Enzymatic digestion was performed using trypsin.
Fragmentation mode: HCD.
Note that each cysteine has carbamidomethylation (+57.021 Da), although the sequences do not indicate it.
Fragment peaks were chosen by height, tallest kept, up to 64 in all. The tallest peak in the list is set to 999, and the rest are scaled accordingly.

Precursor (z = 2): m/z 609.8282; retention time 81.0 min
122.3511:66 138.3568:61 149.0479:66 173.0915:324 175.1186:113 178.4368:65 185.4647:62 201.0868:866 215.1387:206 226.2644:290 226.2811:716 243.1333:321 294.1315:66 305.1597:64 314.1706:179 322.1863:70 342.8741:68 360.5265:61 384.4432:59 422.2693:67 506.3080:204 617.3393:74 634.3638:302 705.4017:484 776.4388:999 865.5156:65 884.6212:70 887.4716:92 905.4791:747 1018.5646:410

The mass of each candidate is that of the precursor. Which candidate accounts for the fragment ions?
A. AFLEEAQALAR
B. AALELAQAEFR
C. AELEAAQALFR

Answer C: AELEAAQALFR. A count of matched b and y ions gives 2 for A, 2 for B and 10 for C.

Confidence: secure, 99%
Fragment matches:
y1 175.1186
y2 322.1863
y4 506.3080
y5 634.3638
y6 705.4017
y7 776.4388
y8 905.4791
y9 1018.5646
b2 201.0868
b3 314.1706
y2-17 305.1597
y5-17 617.3393
y8-18 887.4716
a2 173.0915
internal EL-28 215.1387
internal EL 243.1333